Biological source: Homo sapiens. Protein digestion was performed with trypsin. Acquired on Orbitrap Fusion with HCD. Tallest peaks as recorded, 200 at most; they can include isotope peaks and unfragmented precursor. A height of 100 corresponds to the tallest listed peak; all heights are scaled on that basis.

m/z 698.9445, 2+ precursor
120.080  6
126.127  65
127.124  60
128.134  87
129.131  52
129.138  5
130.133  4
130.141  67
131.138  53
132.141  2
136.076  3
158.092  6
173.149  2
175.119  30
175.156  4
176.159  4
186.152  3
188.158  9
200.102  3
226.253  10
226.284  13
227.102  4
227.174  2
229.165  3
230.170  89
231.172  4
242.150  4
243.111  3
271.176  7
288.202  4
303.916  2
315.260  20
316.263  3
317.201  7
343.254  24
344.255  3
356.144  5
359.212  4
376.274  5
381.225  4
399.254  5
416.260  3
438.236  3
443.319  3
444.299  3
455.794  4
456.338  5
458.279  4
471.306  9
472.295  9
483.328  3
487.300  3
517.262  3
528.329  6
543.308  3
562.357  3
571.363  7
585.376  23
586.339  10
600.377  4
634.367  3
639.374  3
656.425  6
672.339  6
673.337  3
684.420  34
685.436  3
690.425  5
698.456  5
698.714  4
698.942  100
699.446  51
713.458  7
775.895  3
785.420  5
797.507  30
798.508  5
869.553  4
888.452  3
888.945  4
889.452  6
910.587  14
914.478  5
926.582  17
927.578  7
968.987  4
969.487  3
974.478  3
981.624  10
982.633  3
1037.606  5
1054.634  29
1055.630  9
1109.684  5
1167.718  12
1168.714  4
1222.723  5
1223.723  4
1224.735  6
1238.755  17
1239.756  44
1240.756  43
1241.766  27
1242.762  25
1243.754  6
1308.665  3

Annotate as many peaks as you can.
698.942 -> p++; 230.170 -> intact tag; 128.134 -> tag reporter; 130.141 -> tag reporter; 126.127 -> tag reporter; 127.124 -> tag reporter; 131.138 -> tag reporter; 129.131 -> tag reporter; 699.446 -> p++ M+1; 684.420 -> b5; 797.507 -> b6; 175.119 -> y1; 1054.634 -> y10; 343.254 -> b1; 315.260 -> a1; 926.582 -> y9; 910.587 -> b7; 981.624 -> b8; 1055.630 -> y10 M+1; 471.306 -> b2; 713.458 -> y6; 271.176 -> y2-NH3; 927.578 -> y9 M+1; 158.092 -> y1-NH3; 656.425 -> a5; 528.329 -> b3; 798.508 -> b6 M+1; 1109.684 -> b9; 1037.606 -> y10-NH3; 690.425 -> p-NH3++; 129.138 -> tag reporter; 869.553 -> y8; 231.172 -> intact tag M+1; 600.377 -> y5; 288.202 -> y2; 242.150 -> internal QI; 130.133 -> tag reporter; 200.102 -> internal AQ; 982.633 -> b8 M+1; 487.300 -> y4; 344.255 -> b1 M+1; 443.319 -> a2; 416.260 -> y3; 316.263 -> a1 M+1; 227.174 -> internal LL; 132.141 -> tag reporter M+1

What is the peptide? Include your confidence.
#1 [+229.1629]-LQGGVLLAQIR | 99%

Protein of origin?
Lysosomal acid phosphatase (ACP2, P11117), residues 255 to 265.